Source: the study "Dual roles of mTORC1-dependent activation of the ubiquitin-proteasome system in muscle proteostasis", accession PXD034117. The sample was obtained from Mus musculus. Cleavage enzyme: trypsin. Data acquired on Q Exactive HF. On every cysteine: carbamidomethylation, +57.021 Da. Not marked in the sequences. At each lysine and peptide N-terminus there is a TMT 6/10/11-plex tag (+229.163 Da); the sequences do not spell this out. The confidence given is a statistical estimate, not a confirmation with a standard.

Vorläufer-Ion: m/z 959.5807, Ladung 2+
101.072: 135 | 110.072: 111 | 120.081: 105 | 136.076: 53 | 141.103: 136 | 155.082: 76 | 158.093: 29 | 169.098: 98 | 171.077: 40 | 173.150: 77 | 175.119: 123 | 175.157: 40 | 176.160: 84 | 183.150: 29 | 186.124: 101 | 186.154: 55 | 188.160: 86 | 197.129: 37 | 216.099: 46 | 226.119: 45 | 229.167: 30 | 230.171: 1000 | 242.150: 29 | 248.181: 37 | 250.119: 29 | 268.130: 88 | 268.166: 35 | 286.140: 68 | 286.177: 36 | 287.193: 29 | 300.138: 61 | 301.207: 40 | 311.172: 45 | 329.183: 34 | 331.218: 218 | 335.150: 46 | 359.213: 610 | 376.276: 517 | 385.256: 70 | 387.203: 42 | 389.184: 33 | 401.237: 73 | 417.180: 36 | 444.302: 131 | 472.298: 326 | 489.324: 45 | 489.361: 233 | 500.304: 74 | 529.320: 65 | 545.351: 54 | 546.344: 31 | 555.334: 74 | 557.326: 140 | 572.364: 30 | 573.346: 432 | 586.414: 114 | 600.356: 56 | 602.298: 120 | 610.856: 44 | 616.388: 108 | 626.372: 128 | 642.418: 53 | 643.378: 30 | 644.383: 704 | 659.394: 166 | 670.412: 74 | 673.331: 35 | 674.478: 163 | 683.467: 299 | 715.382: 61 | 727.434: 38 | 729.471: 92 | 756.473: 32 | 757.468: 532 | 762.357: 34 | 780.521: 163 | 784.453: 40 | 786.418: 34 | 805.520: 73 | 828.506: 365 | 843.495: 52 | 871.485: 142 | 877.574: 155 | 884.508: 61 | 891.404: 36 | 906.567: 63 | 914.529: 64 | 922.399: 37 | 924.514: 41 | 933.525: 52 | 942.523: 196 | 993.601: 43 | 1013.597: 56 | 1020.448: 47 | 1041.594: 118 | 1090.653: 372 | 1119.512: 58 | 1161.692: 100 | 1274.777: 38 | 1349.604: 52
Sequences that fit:
1. GNVGIGGSAVPPPPIK: confident
Elemental formula: C82[13C]8H150N20[15N]2O23; Monoisotopic mass: 1917.1453 Da; Precursor mass error: +0.8 ppm; Bonds covered: 15 of 15; Protein's organism: Mus musculus; Residues the ladder does not order: none
Annotation:
216.099 internal GSA
230.171 cleaved tag
268.166 internal AVP
287.193 b1
376.276 y1
401.237 b2
489.361 y2
500.304 b3
557.326 b4
586.414 y3
642.418 a5
670.412 b5
683.467 y4
727.434 b6
780.521 y5
784.453 b7
843.495 a8
871.485 b8
877.574 y6
914.529 a9
924.514 b9-H2O
942.523 b9
1013.597 a10
1041.594 b10